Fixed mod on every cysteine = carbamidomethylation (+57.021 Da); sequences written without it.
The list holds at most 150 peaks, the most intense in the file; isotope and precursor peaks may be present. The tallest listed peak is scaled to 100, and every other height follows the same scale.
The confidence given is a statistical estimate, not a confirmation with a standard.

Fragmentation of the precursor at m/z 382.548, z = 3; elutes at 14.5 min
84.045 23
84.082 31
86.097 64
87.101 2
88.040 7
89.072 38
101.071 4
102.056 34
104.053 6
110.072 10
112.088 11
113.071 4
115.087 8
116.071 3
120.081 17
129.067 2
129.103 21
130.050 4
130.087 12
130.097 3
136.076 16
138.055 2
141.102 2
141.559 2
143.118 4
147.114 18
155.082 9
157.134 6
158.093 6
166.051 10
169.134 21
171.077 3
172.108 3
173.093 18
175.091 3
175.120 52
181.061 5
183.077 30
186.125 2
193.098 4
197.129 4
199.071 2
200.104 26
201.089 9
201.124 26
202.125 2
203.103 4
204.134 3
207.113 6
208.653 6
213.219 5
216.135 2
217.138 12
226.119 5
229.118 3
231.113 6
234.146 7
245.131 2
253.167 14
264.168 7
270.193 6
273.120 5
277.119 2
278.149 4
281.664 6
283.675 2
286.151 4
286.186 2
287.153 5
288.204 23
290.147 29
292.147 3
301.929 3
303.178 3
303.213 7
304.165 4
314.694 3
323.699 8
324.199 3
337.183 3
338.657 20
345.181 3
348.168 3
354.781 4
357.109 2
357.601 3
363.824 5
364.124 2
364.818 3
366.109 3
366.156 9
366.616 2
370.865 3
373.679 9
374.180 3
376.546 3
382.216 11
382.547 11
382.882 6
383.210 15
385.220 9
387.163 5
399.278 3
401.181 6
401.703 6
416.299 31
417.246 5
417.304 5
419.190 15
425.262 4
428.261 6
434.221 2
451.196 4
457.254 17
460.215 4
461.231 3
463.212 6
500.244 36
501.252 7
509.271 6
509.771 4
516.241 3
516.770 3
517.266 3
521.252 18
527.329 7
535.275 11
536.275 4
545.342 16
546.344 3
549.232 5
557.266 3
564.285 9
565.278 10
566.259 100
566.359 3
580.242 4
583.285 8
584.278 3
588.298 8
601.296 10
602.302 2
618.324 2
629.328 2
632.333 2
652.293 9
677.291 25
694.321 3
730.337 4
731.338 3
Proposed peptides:
#1 LRDDTELRK (confidence 99%)
Modifications: none
Molecular formula: C47H84N16O17
Monoisotopic mass: 1144.6200 Da
Share of listed intensity explained: 32%
Bond coverage: 7 of 8
Protein match: Fumarylacetoacetase (FAH, P16930)
Protein positions: 96-104
Neutral mass: 1144.622 Da
Explained peaks:
* 84.045 = E-H2O immonium
* 84.082 = K-NH3 immonium
* 86.097 = L/I immonium
* 87.101 = L/I immonium iso1
* 88.040 = D immonium
* 102.056 = E immonium
* 112.088 = R-NH3 immonium
* 129.103 = y1-H2O
* 130.087 = y1-NH3
* 147.114 = y1
* 208.653 = y3++
* 253.167 = b2-NH3
* 264.168 = y4-H2O++
* 270.193 = b2
* 286.186 = y2-NH3
* 292.147 = b5-H2O++
* 303.213 = y2
* 314.694 = y5-H2O++
* 323.699 = y5++
* 324.199 = y5++ iso1
* 376.546 = prec-H2O+++
* 382.547 = prec+++
* 382.882 = prec+++ iso1
* 385.220 = b3
* 387.163 = int(RDD)
* 416.299 = y3
* 417.304 = y3 iso1
* 500.244 = b4
* 501.252 = b4 iso1
* 527.329 = y4-H2O
* 545.342 = y4
* 546.344 = y4 iso1
* 583.285 = b5-H2O
* 601.296 = b5
* 602.302 = b5 iso1
* 730.337 = b6
* 731.338 = b6 iso1

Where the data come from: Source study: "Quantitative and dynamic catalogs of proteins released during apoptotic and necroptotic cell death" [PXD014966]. The sample derives from Homo sapiens. Sample details: time: 7 h; method: label-free. Proteins were digested with trypsin. Fragmentation was carried out by HCD.